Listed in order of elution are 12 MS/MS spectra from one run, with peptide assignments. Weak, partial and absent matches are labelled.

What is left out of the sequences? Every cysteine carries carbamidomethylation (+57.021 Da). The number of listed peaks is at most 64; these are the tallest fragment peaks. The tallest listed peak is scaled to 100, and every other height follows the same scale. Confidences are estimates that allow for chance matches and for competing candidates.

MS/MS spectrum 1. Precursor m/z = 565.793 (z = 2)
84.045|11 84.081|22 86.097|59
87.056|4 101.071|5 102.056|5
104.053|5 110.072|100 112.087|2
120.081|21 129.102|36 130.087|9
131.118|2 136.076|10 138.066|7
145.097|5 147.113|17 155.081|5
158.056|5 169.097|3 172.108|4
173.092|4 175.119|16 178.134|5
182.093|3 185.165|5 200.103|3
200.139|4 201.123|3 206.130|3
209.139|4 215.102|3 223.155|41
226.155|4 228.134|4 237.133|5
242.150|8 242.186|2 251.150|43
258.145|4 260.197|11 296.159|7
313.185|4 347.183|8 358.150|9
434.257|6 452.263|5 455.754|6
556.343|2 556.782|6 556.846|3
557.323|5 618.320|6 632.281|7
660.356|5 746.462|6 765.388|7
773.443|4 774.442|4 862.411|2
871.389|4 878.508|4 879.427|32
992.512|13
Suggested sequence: HLNFSELNR isolated at M+1 0.99
Chemical formula: C49H76N16O15
Calculated mass: 1128.5676 Da
Stretches of unproven order: S5-N8
Fragment ions: 175.119 = y1; 618.320 = y5; 765.388 = y6; 879.427 = y7; 992.512 = y8; 251.150 = b2; 862.411 = y7-17; 347.183 = b3-18; 223.155 = a2; 556.782 = parent-17^2; 200.139 = int LN-28; 228.134 = int LN; 84.045 = E-18 immonium; 86.097 = L/I immonium; 87.056 = N immonium; 102.056 = E immonium; 110.072 = H immonium; 112.087 = R-17 immonium; 120.081 = F immonium

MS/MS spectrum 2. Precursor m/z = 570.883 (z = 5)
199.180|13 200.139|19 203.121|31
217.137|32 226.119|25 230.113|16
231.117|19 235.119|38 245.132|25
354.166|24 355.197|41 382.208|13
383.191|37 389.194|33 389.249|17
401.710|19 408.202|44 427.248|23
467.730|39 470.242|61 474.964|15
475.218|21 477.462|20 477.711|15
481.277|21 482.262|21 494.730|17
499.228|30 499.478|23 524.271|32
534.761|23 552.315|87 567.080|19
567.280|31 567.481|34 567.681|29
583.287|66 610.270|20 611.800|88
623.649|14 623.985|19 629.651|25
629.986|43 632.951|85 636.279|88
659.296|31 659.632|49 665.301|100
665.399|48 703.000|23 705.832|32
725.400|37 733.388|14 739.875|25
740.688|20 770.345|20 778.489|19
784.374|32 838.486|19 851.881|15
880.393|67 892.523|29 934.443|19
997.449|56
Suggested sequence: QTGLVMLLPHGYEGMGPEHSSARPER isolated at M+1 0.99
Chemical formula: C122H193N37O38S2
Calculated mass: 2848.3749 Da
Stretches of unproven order: Q1-T2, G3-V5, G14-M15, S20-R26
Fragment ions: 401.710 = y7^2; 470.242 = y8^2; 534.761 = y9^2; 583.287 = y10^2; 389.194 = y10^3; 611.800 = y11^2; 408.202 = y11^3; 705.832 = y13^2; 770.345 = y14^2; 851.881 = y15^2; 880.393 = y16^2; 632.951 = y17^3; 997.449 = y18^2; 665.301 = y18^3; 703.000 = y19^3; 740.688 = y20^3; 784.374 = y21^3; 230.113 = b2; 382.208 = b4-18; 383.191 = b4-17; 481.277 = b5-18; 482.262 = b5-17; 725.400 = b7-18; 838.486 = b8-18; 739.875 = b14-18^2; 567.080 = parent-18^5; 567.280 = parent-17^5; 203.121 = int VM-28; 217.137 = int ML-28; 231.117 = int VM; 235.119 = int PH; 245.132 = int ML; 567.481 = parent-17^5 13C; 567.681 = parent-17^5 13C2

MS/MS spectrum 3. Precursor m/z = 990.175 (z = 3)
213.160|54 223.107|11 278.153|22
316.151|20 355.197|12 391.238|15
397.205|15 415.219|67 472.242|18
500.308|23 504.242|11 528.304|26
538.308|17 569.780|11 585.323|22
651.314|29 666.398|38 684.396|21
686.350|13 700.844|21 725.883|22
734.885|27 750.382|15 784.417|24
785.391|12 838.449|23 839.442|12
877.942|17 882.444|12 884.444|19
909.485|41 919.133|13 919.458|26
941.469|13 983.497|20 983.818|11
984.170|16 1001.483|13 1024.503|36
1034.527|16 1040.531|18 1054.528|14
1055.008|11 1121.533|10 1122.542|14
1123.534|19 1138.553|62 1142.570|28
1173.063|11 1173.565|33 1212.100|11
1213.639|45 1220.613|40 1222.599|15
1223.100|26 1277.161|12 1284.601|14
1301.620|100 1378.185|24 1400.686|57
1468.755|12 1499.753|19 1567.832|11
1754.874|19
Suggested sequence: VLSDIGVTDKANPSAVVYNDAGDKFLMK isolated at M+1 0.99
Chemical formula: C131H211N33O43S
Calculated mass: 2966.5059 Da
Stretches of unproven order: V1-L2, S3-D4, T8-D9, K10-N12, P13-A15, G22-D23, M27-K28
Fragment ions: 278.153 = y2; 391.238 = y3; 538.308 = y4; 666.398 = y5; 838.449 = y7; 909.485 = y8; 1024.503 = y9; 1138.553 = y10; 569.780 = y10^2; 1301.620 = y11; 651.314 = y11^2; 1400.686 = y12; 700.844 = y12^2; 1499.753 = y13; 750.382 = y13^2; 1754.874 = y16; 877.942 = y16^2; 1034.527 = y19^2; 1142.570 = y21^2; 1220.613 = y23^2; 1277.161 = y24^2; 1378.185 = y26^2; 213.160 = b2; 415.219 = b4; 528.304 = b5; 585.323 = b6; 684.396 = b7; 1213.639 = b12; 1468.755 = b15; 734.885 = b15^2; 1567.832 = b16; 784.417 = b16^2; 504.242 = y9-17^2; 1121.533 = y10-17; 1284.601 = y11-17; 1212.100 = y23-17^2; 397.205 = b4-18; 725.883 = b15-18^2; 500.308 = a5; 984.170 = parent-17^3; 316.151 = int LSD; 355.197 = int PSAV; 1122.542 = y10-17 13C

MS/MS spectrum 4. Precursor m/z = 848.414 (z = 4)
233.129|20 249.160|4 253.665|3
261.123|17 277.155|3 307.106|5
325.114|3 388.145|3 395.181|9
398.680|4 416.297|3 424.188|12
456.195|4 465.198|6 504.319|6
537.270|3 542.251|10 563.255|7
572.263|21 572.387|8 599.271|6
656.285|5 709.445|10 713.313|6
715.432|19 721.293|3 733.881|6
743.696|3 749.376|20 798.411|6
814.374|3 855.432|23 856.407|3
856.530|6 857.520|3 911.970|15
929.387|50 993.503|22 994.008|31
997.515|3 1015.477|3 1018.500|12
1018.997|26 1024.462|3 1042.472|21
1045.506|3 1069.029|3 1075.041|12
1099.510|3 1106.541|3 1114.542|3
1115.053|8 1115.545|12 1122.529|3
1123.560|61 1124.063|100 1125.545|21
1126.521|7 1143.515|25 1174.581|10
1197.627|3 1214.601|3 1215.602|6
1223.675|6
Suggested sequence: HAWFGGGTDLTPYYLNEQDVMHFHGVLKR isolated at M+2 0.99
Chemical formula: C156H222N42O42S
Calculated mass: 3387.6248 Da
Stretches of unproven order: H1-W3, T8-D9, Q18-D19, V20-F23, G25-V26, L27-R29
Fragment ions: 416.297 = y3; 572.387 = y5; 709.445 = y6; 1223.675 = y10; 733.881 = y12^2; 798.411 = y13^2; 855.432 = y14^2; 911.970 = y15^2; 993.503 = y16^2; 1075.041 = y17^2; 1123.560 = y18^2; 749.376 = y18^3; 395.181 = b3; 542.251 = b4; 599.271 = b5; 713.313 = b7; 929.387 = b9; 465.198 = b9^2; 1042.472 = b10; 1143.515 = b11; 572.263 = b11^2; 1115.053 = y18-17^2; 398.680 = b8-18^2; 456.195 = b9-18^2; 1024.462 = b10-18; 563.255 = b11-18^2; 233.129 = int PY-28; 249.160 = int YL-28; 261.123 = int PY; 277.155 = int YL; 424.188 = int PYY; 537.270 = int PYYL; 994.008 = y16^2 13C; 1115.545 = y18-17^2 13C; 1124.063 = y18^2 13C

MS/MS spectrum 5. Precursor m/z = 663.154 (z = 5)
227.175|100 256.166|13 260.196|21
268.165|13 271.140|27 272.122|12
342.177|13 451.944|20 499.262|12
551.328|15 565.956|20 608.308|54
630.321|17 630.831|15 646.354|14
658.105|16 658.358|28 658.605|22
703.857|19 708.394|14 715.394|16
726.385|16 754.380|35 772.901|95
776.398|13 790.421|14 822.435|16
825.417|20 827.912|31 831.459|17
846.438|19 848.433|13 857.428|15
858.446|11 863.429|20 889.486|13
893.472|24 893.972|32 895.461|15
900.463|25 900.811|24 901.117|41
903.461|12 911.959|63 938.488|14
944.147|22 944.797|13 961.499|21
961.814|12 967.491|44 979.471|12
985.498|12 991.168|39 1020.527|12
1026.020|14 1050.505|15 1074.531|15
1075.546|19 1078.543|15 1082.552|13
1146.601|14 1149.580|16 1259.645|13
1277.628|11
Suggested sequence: ILIAAEYSGTKIEVPAFTFGKDNHTAEFLK isolated at M+1 0.99
Chemical formula: C154H236N36O45
Calculated mass: 3309.7285 Da
Stretches of unproven order: A5-E6, S8-T10, G20-K21, D22-H24, T25-F28, L29-K30
Fragment ions: 260.196 = y2; 708.394 = y6; 1074.531 = y9; 1259.645 = y11; 630.321 = y11^2; 703.857 = y12^2; 754.380 = y13^2; 827.912 = y14^2; 863.429 = y15^2; 911.959 = y16^2; 608.308 = y16^3; 961.499 = y17^2; 1026.020 = y18^2; 1082.552 = y19^2; 1146.601 = y20^2; 846.438 = y23^3; 900.811 = y24^3; 967.491 = y26^3; 991.168 = y27^3; 227.175 = b2; 903.461 = y16-17^2; 893.972 = b17-17^2; 256.166 = int IAA; 268.165 = int VPA; 272.122 = int AAE

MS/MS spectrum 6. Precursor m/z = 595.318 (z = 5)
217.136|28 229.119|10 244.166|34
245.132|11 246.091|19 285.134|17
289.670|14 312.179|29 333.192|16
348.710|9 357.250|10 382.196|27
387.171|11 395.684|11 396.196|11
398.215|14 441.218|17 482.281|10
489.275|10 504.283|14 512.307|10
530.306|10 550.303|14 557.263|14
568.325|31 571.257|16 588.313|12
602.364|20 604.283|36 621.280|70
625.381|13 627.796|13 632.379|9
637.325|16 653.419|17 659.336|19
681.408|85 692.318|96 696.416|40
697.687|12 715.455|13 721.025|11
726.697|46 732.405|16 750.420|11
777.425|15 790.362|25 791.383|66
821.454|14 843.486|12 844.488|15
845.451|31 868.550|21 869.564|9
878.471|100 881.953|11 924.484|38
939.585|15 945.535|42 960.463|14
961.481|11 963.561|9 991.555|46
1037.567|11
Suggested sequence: FHLLGLISDGGVHSHINHLFSMVEALK isolated at M+1 0.90
Chemical formula: C136H211N37O36S
Calculated mass: 2970.5538 Da
Stretches of unproven order: F1-H2, L4-G5, G10-V12, H13-H18, S21-K27
Fragment ions: 777.425 = y7; 924.484 = y8; 1037.567 = y9; 881.953 = y15^2; 588.313 = y15^3; 659.336 = y18^3; 697.687 = y19^3; 726.697 = y20^3; 285.134 = b2; 398.215 = b3; 568.325 = b5; 681.408 = b6

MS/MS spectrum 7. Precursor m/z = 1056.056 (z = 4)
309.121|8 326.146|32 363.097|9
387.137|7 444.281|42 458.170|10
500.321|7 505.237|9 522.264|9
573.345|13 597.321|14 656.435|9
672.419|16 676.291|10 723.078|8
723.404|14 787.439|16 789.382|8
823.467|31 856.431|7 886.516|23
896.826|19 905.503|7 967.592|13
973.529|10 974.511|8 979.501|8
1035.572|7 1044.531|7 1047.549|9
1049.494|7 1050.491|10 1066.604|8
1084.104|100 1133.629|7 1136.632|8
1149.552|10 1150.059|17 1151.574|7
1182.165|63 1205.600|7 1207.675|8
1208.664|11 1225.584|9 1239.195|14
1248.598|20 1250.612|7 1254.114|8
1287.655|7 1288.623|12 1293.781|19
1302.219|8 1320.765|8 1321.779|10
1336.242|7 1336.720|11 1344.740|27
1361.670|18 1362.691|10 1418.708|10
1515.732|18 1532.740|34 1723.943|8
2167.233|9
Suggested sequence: KLTMVVDVSCDIGNPNNPVPFIENATTPTKPVDVLPLSK isolated at M+1 0.95
Chemical formula: C187H307N47O59S2
Calculated mass: 4219.1909 Da
Stretches of unproven order: K1-V5, C10-D11, P15-N16, E23-T27, P28-K30, P31-D33, V34-L35, P36-K39
Fragment ions: 444.281 = y4; 656.435 = y6; 967.592 = y9; 1293.781 = y12; 905.503 = y17^2; 1035.572 = y19^2; 2167.233 = y20; 1084.104 = y20^2; 723.078 = y20^3; 1133.629 = y21^2; 1182.165 = y22^2; 1239.195 = y23^2; 1344.740 = y25^2; 896.826 = y25^3; 573.345 = b5; 672.419 = b6; 787.439 = b7; 886.516 = b8; 973.529 = b9; 1248.598 = b11; 1361.670 = b12; 1418.708 = b13; 1532.740 = b14; 1149.552 = b21^2; 1336.242 = y25-17^2; 1515.732 = b14-17; 326.146 = int NPN; 363.097 = int SCD; 522.264 = int PNNPV; 1150.059 = b21^2 13C

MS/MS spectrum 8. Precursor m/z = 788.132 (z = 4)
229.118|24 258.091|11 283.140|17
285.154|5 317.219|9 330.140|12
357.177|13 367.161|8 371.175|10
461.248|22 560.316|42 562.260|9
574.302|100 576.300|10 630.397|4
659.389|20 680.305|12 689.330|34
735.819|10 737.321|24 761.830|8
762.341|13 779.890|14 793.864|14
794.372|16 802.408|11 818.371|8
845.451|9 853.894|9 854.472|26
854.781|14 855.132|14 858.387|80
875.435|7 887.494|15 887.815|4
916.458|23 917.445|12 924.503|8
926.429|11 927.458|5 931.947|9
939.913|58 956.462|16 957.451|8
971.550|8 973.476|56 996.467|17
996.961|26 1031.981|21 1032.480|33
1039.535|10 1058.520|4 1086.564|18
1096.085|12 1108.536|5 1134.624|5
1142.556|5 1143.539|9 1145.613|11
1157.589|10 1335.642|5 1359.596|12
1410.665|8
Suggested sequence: DLQPFDGHHDPVDIEYLAIGNLDPCIGK isolated at M+1 0.99
Chemical formula: C140H210N36O45S
Calculated mass: 3147.4972 Da
Stretches of unproven order: D1-L2, P4-D13, P24-C25, I26-K28
Fragment ions: 317.219 = y3; 574.302 = y5; 689.330 = y6; 802.408 = y7; 916.458 = y8; 973.476 = y9; 1086.564 = y10; 1157.589 = y11; 229.118 = b2; 357.177 = b3; 737.321 = b13^2; 793.864 = b14^2; 858.387 = b15^2; 939.913 = b16^2; 996.467 = b17^2; 1031.981 = b18^2; 956.462 = y9-17; 258.091 = int PC; 285.154 = int IGN; 371.175 = int PCI; 794.372 = b14^2 13C; 996.961 = b17^2 13C; 1032.480 = b18^2 13C

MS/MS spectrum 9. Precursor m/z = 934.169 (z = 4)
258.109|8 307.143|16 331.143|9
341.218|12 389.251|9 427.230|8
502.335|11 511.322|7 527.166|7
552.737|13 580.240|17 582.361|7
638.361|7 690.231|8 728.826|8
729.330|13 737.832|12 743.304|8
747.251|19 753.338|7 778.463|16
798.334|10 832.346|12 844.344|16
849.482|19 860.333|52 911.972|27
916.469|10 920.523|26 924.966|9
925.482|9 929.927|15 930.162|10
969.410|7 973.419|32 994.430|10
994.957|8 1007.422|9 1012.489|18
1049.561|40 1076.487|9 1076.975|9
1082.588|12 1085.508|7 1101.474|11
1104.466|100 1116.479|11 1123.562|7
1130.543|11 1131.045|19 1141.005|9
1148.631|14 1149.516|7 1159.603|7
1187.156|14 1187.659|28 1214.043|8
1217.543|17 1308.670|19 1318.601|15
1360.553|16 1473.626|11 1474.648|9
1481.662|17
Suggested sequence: HDNCYGIIQDSGICGLSFNVYTLPYTYSADCK isolated at M+2 0.95
Chemical formula: C163H239N41O54S3
Calculated mass: 3730.6378 Da
Stretches of unproven order: H1-C4, D10-G12, C14-V20, S28-D30, C31-K32
Fragment ions: 307.143 = y2; 580.240 = y5; 743.304 = y6; 844.344 = y7; 1007.422 = y8; 1104.466 = y9; 552.737 = y9^2; 1217.543 = y10; 1318.601 = y11; 1481.662 = y12; 527.166 = b4; 690.231 = b5; 747.251 = b6; 860.333 = b7; 973.419 = b8; 1101.474 = b9; 1360.553 = b12; 1473.626 = b13; 1012.489 = y17-18^2; 331.143 = int GIC

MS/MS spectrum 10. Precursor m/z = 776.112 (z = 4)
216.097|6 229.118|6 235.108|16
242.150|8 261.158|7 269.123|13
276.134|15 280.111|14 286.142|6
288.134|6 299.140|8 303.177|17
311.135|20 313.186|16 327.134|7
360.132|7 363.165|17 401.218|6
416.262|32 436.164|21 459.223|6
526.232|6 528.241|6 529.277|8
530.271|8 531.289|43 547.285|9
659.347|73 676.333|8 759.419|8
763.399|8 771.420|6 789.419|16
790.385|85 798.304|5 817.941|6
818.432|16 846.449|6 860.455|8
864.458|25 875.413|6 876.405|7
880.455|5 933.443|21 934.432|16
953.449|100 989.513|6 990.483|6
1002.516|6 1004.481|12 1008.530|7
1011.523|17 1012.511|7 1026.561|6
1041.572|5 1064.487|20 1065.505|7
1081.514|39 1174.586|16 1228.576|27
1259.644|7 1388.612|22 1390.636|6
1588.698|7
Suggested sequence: ALQSFIEAQAQYYAQCFQYMQDLQR isolated at M+1 0.85; alternatively ALQSFIEAQAQ[Deamidated]YYAQCFQYMQDLQR 0.05
Either deamidation, or the instrument picked a heavier isotope.
Chemical formula: C138H202N36O42S2
Calculated mass: 3099.4219 Da
Stretches of unproven order: A1-Q3, S4-F5, I6-E7, Q9-Q15, Q24-R25
Fragment ions (first sequence): 303.177 = y2; 416.262 = y3; 531.289 = y4; 659.347 = y5; 790.385 = y6; 953.449 = y7; 1081.514 = y8; 1228.576 = y9; 1388.612 = y10; 313.186 = b3; 547.285 = b5; 789.419 = b7; 860.455 = b8; 1064.487 = y8-17; 529.277 = b5-18; 216.097 = int QS; 229.118 = int DL; 235.108 = int SF; 242.150 = int LQ; 261.158 = int FI; 276.134 = int FQ; 299.140 = int YY-28; 327.134 = int YY; 360.132 = int AQC; 363.165 = int QSF; 436.164 = int QCF; 526.232 = int AQYY

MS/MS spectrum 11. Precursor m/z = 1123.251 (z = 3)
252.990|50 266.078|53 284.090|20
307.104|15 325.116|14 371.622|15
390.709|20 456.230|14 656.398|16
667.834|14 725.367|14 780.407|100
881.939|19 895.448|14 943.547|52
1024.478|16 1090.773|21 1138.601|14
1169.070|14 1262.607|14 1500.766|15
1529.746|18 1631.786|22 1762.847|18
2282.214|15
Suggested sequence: SLKDLVM[Oxidation]LLYETSLLTSGFTLEDPQVHSGR isolated at M+2 0.60
Fragment ions: 456.230 = y4; 780.407 = y7; 390.709 = y7^2; 1024.478 = y9; 1529.746 = y14; 1169.070 = y21^2; 656.398 = b6

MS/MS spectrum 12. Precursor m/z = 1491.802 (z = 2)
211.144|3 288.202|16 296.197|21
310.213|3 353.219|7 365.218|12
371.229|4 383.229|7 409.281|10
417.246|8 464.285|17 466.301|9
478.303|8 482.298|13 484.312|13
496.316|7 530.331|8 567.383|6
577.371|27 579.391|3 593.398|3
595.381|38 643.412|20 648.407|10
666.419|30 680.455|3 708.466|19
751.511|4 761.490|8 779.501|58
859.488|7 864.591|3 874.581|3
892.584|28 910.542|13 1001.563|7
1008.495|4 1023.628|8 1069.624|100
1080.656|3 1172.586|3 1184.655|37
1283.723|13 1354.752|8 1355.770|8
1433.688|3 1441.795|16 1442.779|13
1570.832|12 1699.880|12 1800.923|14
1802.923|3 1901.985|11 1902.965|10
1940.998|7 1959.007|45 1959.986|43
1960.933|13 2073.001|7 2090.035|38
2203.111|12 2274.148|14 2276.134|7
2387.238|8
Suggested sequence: IPVVSVIAIMGTTEESAVDPLTDILELR isolated at M+1 0.99
Chemical formula: C132H225N31O44S
Calculated mass: 2980.6042 Da
Stretches of unproven order: I1-P2, P20-L21, T22-D23, L27-R28
Fragment ions: 288.202 = y2; 417.246 = y3; 530.331 = y4; 643.412 = y5; 859.488 = y7; 1069.624 = y9; 1184.655 = y10; 1283.723 = y11; 1354.752 = y12; 1441.795 = y13; 1570.832 = y14; 1699.880 = y15; 1800.923 = y16; 1901.985 = y17; 1959.007 = y18; 2090.035 = y19; 2203.111 = y20; 2274.148 = y21; 2387.238 = y22; 211.144 = b2; 310.213 = b3; 409.281 = b4; 496.316 = b5; 595.381 = b6; 708.466 = b7; 779.501 = b8; 892.584 = b9; 1023.628 = b10; 1080.656 = b11; 1940.998 = y18-18; 2073.001 = y19-17; 478.303 = b5-18; 577.371 = b6-18; 761.490 = b8-18; 874.581 = b9-18; 567.383 = a6; 751.511 = a8; 864.591 = a9; 296.197 = int PVV; 371.229 = int SVIA; 383.229 = int PVVS; 482.298 = int PVVSV

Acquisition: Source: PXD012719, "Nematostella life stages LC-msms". Species of origin: Nematostella vectensis. The peptides result from digestion with trypsin. Acquisition details: instrument Q Exactive, fragmentation HCD.